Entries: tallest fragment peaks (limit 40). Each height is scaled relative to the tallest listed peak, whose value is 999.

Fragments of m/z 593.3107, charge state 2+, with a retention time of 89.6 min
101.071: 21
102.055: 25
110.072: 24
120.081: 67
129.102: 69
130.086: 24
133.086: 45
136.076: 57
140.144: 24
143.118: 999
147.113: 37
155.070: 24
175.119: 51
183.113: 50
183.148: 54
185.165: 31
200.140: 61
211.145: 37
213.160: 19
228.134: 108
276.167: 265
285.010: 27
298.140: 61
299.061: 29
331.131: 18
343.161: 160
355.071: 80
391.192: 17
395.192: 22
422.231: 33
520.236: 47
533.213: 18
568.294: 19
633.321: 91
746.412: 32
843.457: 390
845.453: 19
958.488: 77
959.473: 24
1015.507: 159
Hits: {"[Carbamidomethyl]-IGDPLLEDTR": "90%"}
Elemental formula: C50H84N14O19; Theoretical neutral mass: 1184.6037 Da; Intensity explained: 76%; Bond coverage: 8 of 9; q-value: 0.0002; Organism: Homo sapiens
Annotation:
101.071: 21 <n/a>
102.055: 25 <immonium E>
110.072: 24 <n/a>
120.081: 67 <n/a>
129.102: 69 <n/a>
130.086: 24 <n/a>
133.086: 45 <n/a>
136.076: 57 <n/a>
140.144: 24 <n/a>
143.118: 999 <a1>
147.113: 37 <n/a>
155.070: 24 <n/a>
175.119: 51 <y1>
183.113: 50 <n/a>
183.148: 54 <internal PL-CO>
185.165: 31 <n/a>
200.140: 61 <a2>
211.145: 37 <internal PL>
213.160: 19 <n/a>
228.134: 108 <b2>
276.167: 265 <y2>
285.010: 27 <n/a>
298.140: 61 <n/a>
299.061: 29 <n/a>
331.131: 18 <n/a>
343.161: 160 <b3>
355.071: 80 <n/a>
391.192: 17 <y3>
395.192: 22 <n/a>
422.231: 33 <y7^2+>
520.236: 47 <y4>
533.213: 18 <n/a>
568.294: 19 <internal PLLED>
633.321: 91 <y5>
746.412: 32 <n/a>
843.457: 390 <y7>
845.453: 19 <n/a>
958.488: 77 <y8>
959.473: 24 <n/a>
1015.507: 159 <y9>

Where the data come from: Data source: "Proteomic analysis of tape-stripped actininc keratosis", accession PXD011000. The sample was taken from Homo sapiens. Sample details: material: skin stratum corneum (tape strip); clinical group: actinic keratosis lesion. Protein digestion was performed with trypsin. For these measurements the instrument was Q Exactive and fragmentation was done by HCD.